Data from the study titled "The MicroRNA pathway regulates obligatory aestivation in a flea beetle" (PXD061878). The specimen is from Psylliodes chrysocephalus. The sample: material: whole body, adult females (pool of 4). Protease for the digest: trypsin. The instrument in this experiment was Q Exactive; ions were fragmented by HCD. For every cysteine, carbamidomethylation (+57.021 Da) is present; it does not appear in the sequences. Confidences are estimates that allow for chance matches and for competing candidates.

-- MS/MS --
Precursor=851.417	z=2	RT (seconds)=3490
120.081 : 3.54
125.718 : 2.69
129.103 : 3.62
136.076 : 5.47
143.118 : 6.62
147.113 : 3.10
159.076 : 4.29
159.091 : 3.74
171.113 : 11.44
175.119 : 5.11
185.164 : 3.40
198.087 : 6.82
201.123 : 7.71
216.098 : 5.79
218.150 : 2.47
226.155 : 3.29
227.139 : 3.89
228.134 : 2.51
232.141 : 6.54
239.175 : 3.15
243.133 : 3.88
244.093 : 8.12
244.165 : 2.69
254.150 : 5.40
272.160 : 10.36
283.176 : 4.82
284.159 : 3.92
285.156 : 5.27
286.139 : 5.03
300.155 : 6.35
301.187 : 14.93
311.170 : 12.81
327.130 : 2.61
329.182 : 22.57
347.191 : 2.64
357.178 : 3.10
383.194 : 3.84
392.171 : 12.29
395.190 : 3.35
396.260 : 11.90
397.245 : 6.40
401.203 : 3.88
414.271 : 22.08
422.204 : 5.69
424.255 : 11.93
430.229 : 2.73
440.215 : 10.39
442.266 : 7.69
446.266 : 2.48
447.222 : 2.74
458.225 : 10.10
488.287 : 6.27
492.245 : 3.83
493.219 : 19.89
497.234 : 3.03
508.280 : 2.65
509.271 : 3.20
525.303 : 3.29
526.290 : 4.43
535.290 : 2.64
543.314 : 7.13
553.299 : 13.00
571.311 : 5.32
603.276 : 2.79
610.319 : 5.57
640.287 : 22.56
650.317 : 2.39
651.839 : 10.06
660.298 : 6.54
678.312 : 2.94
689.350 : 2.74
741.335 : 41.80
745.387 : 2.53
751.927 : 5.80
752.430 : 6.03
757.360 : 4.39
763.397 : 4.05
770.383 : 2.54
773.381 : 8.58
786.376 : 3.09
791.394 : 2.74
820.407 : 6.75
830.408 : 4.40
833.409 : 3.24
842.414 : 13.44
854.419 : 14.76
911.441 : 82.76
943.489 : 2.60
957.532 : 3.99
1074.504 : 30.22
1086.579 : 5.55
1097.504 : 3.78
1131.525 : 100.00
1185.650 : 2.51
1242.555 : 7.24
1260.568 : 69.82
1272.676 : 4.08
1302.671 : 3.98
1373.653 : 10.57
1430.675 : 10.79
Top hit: LGTGLEGYGLTFTCGR
Confidence: very high, 99%
PTMs: only the fixed ones
Backbone bonds with an ion: 14 of 15
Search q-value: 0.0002
Measured neutral mass: 1700.819 Da
Residues whose order the peaks leave open: L1-G2
Labelled peaks:
175.119: y1
232.141: y2
392.171: y3
493.219: y4
640.287: y5
741.335: y6
854.419: y7
911.441: y8
1074.504: y9
1131.525: y10
1260.568: y11
1373.653: y12
1430.675: y13
171.113: b2
272.160: b3
329.182: b4
442.266: b5
571.311: b6
791.394: b8
447.222: y8-H2O²⁺
1242.555: y11-H2O
757.360: y14-H2O²⁺
254.150: b3-H2O
311.170: b4-H2O
424.255: b5-H2O
553.299: b6-H2O
610.319: b7-H2O
773.381: b8-H2O
830.408: b9-H2O
943.489: b10-H2O
143.118: a2
244.165: a3
301.187: a4
414.271: a5
543.314: a6
763.397: a8
842.414: p-H2O²⁺
159.076: int(GT)
198.087: int(GTG-H2O)
216.098: int(GTG)
243.133: int(LE)
300.155: int(GLE)
357.178: int(GLEG)
401.203: int(TGLE)
120.081: imm. F
136.076: imm. Y